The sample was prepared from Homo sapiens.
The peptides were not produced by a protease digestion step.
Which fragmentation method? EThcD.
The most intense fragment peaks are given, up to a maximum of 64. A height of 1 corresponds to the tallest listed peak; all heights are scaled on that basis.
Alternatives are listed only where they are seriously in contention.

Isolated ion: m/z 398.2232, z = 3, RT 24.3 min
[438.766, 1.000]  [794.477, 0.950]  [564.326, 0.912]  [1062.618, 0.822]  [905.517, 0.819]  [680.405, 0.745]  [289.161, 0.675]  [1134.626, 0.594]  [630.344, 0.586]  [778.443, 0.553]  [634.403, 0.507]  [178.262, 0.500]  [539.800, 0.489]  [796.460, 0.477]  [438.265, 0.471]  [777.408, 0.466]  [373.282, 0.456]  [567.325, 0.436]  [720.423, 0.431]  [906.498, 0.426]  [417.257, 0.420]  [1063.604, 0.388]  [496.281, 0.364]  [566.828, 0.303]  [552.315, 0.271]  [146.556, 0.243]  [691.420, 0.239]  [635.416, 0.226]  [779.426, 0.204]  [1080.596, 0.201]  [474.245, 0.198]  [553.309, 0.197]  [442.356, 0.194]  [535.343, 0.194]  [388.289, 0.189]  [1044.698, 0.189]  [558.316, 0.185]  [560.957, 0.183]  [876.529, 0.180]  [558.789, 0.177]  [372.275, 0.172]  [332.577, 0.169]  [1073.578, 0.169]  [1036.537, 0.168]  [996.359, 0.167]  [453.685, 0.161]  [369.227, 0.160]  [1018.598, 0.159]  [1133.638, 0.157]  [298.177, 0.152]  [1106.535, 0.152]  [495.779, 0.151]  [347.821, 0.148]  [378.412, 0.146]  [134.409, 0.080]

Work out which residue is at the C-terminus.
Residue: leucine or isoleucine (L/I).

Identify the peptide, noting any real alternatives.
DRKFRRDSL
Match confidence: very high, 99%

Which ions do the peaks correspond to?
c2 (289.16), c3 (417.26), c6++ (438.77), z4 (474.25), c7++ (496.28), c8++ (539.80), c4 (564.33), z5 (630.34), c5 (720.42), z6 (777.41), c6 (876.53), z7 (905.52), z8+H (1062.62)

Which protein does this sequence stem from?
Arf-GAP with coiled-coil, ANK repeat and PH domain-containing protein 3 (ACAP3, Q96P50), residues 573 to 581.

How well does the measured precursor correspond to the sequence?
m/z (calc) = 398.2230; error = +0.4 ppm.

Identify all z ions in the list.
z4, z5, z6 and z7.

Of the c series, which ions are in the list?
c2, c3, c4, c5, c6, c7 and c8.